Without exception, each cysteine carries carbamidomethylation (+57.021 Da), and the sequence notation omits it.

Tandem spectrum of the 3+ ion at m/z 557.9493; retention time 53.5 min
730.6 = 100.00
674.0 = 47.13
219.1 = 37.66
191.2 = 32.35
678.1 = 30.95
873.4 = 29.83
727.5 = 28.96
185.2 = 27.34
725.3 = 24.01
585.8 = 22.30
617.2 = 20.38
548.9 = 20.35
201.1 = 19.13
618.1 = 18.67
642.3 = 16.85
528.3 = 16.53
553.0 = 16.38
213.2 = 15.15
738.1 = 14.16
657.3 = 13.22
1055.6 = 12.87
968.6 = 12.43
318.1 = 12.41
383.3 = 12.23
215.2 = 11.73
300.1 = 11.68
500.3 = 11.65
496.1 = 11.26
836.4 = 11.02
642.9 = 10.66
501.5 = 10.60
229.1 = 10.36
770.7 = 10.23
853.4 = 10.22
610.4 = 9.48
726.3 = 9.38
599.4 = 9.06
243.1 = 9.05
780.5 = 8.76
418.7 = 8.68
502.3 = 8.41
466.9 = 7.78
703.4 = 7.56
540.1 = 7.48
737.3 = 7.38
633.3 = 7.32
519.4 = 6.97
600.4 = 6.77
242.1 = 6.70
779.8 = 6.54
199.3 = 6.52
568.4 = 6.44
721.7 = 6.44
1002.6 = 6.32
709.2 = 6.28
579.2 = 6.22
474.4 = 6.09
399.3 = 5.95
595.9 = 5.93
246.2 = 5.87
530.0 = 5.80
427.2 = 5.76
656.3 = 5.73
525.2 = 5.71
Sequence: FAVALDSDQN(deam)NIHVK
Reliability: likely
Alternative assignments: FAVALDSDQNN(deam)IHVK (unlikely)
The site of the modification is ambiguous.
Species: Mus musculus | Neutral mass: 1670.826 Da
Peak labels under the best match: 191.2 [a2]; 201.1 [b2-H2O]; 219.1 [b2]; 229.1 [y2-NH3]; 246.2 [y2]; 318.1 [b3]; 383.3 [y3]; 427.2 [y7²⁺]; 496.1 [y4]; 519.4 [y9-H2O²⁺]; 528.3 [y9²⁺]; 585.8 [y10²⁺]; 599.4 [b6-H2O]; 610.4 [y5]; 617.2 [b6]; 633.3 [y11-H2O²⁺]; 642.3 [y11²⁺]; 678.1 [y12²⁺]; 725.3 [y6]; 726.3 [y6+i]; 727.5 [y13²⁺]; 853.4 [y7]; 968.6 [y8]; 1055.6 [y9]

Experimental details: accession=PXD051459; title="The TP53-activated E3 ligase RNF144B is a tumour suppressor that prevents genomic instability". The biological material was derived from Mus musculus. Experimental condition: material: oncogene-expressing (E1A, HRas G12V) mouse embryonic fibroblasts; genotype: Rnf144b knockdown (shRNA); medium: DMEM with 10% FBS. Digestion enzyme: trypsin. Fragmentation was carried out by HCD, with Orbitrap Eclipse as the instrument. Low-resolution MS/MS; allow 0.5 m/z on fragment masses.